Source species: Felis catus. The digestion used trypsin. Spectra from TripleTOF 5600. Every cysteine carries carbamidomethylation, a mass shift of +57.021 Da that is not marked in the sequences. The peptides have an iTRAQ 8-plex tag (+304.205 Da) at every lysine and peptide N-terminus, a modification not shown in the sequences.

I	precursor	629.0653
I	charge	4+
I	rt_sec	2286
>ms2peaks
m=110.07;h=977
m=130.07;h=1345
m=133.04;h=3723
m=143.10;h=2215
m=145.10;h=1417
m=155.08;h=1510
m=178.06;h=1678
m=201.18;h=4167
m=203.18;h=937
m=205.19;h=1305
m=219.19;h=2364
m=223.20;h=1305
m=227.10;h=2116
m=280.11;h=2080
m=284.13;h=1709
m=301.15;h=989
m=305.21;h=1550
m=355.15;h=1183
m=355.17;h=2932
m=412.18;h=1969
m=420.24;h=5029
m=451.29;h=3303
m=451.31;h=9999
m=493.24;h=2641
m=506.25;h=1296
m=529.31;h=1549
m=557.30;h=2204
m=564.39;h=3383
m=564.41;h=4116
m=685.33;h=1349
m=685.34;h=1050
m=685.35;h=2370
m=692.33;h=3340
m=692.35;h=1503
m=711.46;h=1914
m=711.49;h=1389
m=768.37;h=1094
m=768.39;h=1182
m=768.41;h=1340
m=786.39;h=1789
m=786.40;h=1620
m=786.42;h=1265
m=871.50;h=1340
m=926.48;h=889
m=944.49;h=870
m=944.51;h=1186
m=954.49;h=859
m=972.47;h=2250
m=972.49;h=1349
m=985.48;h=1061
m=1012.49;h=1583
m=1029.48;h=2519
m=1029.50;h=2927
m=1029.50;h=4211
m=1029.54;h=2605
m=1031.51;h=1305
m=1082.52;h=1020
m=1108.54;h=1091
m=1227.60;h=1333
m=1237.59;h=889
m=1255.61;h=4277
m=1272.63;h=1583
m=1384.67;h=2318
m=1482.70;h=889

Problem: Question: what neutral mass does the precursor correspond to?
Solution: Applying (m/z − 1.00728) × 4 yields 2512.232 Da.

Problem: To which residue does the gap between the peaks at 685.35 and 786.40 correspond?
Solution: The residue matching the gap of 101.05 is threonine (T), residue mass 101.05.

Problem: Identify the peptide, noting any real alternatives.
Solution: DHQTWGPEQVCCFLK - 99%

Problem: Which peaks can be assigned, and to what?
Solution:
451.31	y(1)
564.41	y(2)
711.46	y(3)
871.50	y(4)
1031.51	y(5)
420.24	b(1)
557.30	b(2)
685.35	b(3)
786.40	b(4)
972.49	b(5)
1029.50	b(6)
1255.61	b(8)
692.33	b(9)^2+
1482.70	b(10)
768.39	b(4)-18
954.49	b(5)-18
1012.49	b(6)-17
506.25	b(6)-18^2+
1108.54	b(7)-18
1237.59	b(8)-18
529.31	a(2)
944.49	a(5)
1227.60	a(8)
155.08	GP internal
227.10	PE internal
412.18	GPEQ internal
110.07	immonium H
133.04	immonium C(cam)
305.21	intact tag

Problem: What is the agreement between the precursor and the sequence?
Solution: The computed m/z is 629.0686; the error is therefore -5.2 ppm.